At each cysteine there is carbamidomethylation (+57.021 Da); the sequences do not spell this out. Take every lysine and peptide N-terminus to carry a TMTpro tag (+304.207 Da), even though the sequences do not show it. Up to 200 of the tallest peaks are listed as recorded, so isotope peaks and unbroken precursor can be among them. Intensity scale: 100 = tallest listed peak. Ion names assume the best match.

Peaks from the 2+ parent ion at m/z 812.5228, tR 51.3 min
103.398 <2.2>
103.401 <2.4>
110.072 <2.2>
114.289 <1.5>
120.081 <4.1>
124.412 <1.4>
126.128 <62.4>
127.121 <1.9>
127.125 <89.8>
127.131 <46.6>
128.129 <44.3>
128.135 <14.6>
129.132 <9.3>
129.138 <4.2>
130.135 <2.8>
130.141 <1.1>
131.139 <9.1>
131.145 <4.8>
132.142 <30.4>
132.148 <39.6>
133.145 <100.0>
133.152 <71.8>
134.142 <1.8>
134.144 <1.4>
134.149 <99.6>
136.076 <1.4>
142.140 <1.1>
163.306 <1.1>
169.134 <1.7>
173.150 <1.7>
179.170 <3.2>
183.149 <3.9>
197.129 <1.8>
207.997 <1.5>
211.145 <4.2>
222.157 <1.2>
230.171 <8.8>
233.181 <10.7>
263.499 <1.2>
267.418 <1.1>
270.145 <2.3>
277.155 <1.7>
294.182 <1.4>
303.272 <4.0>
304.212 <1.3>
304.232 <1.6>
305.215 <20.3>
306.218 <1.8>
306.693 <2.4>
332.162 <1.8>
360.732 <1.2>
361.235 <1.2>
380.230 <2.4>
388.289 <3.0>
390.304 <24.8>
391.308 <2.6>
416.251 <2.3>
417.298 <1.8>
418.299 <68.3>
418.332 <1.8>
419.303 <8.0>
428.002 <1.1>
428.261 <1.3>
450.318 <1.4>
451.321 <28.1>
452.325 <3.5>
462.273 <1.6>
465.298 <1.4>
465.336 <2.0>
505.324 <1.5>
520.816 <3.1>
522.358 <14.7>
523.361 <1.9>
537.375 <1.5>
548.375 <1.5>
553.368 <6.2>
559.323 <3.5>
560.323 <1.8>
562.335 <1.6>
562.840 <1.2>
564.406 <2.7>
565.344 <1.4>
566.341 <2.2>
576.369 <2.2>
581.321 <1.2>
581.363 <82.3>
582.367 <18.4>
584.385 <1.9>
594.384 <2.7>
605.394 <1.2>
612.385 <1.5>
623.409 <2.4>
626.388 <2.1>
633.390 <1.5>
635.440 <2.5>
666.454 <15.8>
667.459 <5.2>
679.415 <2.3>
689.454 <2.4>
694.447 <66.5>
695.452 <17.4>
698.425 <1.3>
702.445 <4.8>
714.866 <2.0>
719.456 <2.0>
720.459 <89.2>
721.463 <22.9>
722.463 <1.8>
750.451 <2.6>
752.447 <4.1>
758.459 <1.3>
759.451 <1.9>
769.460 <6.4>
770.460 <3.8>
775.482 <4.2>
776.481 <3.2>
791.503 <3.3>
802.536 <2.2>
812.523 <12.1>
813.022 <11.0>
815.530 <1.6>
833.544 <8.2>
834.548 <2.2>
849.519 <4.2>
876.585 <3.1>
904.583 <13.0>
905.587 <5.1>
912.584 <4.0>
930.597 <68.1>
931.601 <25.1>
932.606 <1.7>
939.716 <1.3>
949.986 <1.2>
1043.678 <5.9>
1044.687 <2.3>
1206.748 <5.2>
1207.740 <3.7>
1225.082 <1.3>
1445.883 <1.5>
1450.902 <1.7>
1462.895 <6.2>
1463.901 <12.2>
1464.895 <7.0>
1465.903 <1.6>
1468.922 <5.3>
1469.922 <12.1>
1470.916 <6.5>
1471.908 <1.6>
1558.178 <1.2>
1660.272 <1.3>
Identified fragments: 451.321: y1 +K | 522.358: y2 +A | 623.409: y3 +T | 720.459: y4 +P | 360.732: y4²⁺ | 833.544: y5 +L | 930.597: y6 +P | 1043.678: y7 +I | 1206.748: y8 +Y | 418.299: b1 +I | 581.363: b2 +Y | 694.447: b3 +I | 791.503: b4 +P | 904.583: b5 +L | 605.394: y3-H2O | 702.445: y4-H2O | 815.530: y5-H2O | 912.584: y6-H2O | 390.304: a1 | 553.368: a2 | 666.454: a3 | 876.585: a5 | 812.523: p²⁺ | 183.149: internal IP-CO | 211.145: internal IP | 270.145: internal PTA | 277.155: internal YI | 136.076: Y immonium | 305.215: tag ion | 126.128: reporter | 127.121: reporter | 127.125: reporter | 127.131: reporter | 128.129: reporter | 128.135: reporter | 129.132: reporter | 129.138: reporter | 130.135: reporter | 130.141: reporter | 131.139: reporter | 131.145: reporter | 132.142: reporter | 132.148: reporter | 133.145: reporter | 133.152: reporter | 134.142: reporter | 134.144: reporter | 134.149: reporter | 306.218: tag ion iso1 | 391.308: a1 iso1 | 419.303: b1 iso1 | 452.325: y1 iso1 | 523.361: y2 iso1 | 582.367: b2 iso1 | 667.459: a3 iso1 | 695.452: b3 iso1 | 721.463: y4 iso1 | 722.463: y4 iso2 | 813.022: p²⁺ iso1 | 834.548: y5 iso1 | 905.587: b5 iso1 | 931.601: y6 iso1 | 932.606: y6 iso2 | 1044.687: y7 iso1
Sequences that fit:
- IYIPLPTAK	99%
Modified residues: only the fixed ones | Chemical formula: C66[13C]14H132N12[15N]4O18 | Monoisotopic mass: 1623.0257 Da | Mass error: +3.3 ppm | Share of listed intensity explained: 85% | Backbone bonds with an ion: 8 of 8 | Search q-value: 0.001 | Taxon: Homo sapiens | Residues whose order the peaks leave open: none

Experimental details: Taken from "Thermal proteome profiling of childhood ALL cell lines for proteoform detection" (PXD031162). The sample derives from Homo sapiens. Sample details: material: cells; health: childhood B cell precursor acute lymphoblastic leukemia; extract: soluble protein after heat treatment; fraction: 57. Cleaved with trypsin. The mass spectrometer used was Q Exactive HF, with HCD as the fragmentation method.